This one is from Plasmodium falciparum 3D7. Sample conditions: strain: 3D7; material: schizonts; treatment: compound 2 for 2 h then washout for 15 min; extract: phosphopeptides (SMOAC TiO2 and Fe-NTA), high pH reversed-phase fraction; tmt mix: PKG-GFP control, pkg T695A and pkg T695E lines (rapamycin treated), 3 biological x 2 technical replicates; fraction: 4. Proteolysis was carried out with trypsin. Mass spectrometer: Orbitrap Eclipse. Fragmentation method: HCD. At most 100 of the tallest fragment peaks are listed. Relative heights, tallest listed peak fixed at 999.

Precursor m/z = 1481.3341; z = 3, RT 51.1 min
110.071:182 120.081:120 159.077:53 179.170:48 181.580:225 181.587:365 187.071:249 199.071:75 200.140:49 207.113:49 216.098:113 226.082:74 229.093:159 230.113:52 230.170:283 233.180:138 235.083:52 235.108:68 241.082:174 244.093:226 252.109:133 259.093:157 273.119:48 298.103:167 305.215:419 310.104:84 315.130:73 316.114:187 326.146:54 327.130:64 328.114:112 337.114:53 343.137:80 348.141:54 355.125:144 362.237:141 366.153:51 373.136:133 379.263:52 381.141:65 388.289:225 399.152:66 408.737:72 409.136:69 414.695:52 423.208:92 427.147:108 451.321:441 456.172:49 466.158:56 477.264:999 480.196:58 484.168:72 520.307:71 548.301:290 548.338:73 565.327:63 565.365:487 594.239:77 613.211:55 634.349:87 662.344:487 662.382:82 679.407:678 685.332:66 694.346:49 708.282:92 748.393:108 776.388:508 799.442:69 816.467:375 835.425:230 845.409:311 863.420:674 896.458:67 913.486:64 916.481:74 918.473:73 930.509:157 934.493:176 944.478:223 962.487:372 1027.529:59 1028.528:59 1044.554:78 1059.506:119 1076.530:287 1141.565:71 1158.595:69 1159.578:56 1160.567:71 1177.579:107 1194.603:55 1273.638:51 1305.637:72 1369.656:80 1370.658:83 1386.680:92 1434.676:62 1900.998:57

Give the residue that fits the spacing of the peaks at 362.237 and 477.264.
The step is 115.027; aspartate (D) has residue mass 115.027 and matches it.

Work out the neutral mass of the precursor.
4440.980 Da, which is the difference m/z − 1.00728 multiplied by 3.

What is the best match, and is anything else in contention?
[+304.2071]-GDANNSVNTQEGEGEEESFSANEENINNNNNHNNK[+304.2071] (confidence 99%)

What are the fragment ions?
451.321 y1
565.365 y2
679.407 y3
816.467 y4
408.737 y4^2+
930.509 y5
1044.554 y6
1158.595 y7
1386.680 y9
362.237 b1
477.264 b2
548.301 b3
662.344 b4
776.388 b5
863.420 b6
962.487 b7
1076.530 b8
1177.579 b9
1305.637 b10
1434.676 b11
548.338 y2-NH3
662.382 y3-NH3
799.442 y4-NH3
913.486 y5-NH3
1027.529 y6-NH3
1141.565 y7-NH3
1369.656 y9-NH3
685.332 y9-NH3^2+
845.409 b6-H2O
944.478 b7-H2O
1059.506 b8-NH3
1159.578 b9-H2O
520.307 a3
634.349 a4
748.393 a5
835.425 a6
934.493 a7
159.077 internal-SA
187.071 internal-DA
207.113 internal-SF-CO
216.098 internal-NT
226.082 internal-NE-H2O
229.093 internal-NN
230.113 internal-TQ
235.108 internal-SF
241.082 internal-EE-H2O
244.093 internal-NE
252.109 internal-NH
259.093 internal-EE
273.119 internal-SAN
298.103 internal-EGE-H2O
315.130 internal-QEG
316.114 internal-EGE
343.137 internal-NNN
355.125 internal-NEE-H2O
366.153 internal-NNH
373.136 internal-NEE
480.196 internal-NNNH
110.071 imm H
120.081 imm F
305.215 intact tag
1028.528 y6-NH3 isotope
1370.658 y9-NH3 isotope

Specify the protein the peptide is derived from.
Translocon component PTEX150 (PF3D7_1436300, Q8ILA1), residues 474 to 508.

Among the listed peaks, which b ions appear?
b1, b2, b3, b4, b5, b6, b7, b8, b9, b10 and b11.

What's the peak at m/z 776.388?
The peak at m/z 776.388 is b5: the first 5 residues (GDANN), charge 1+.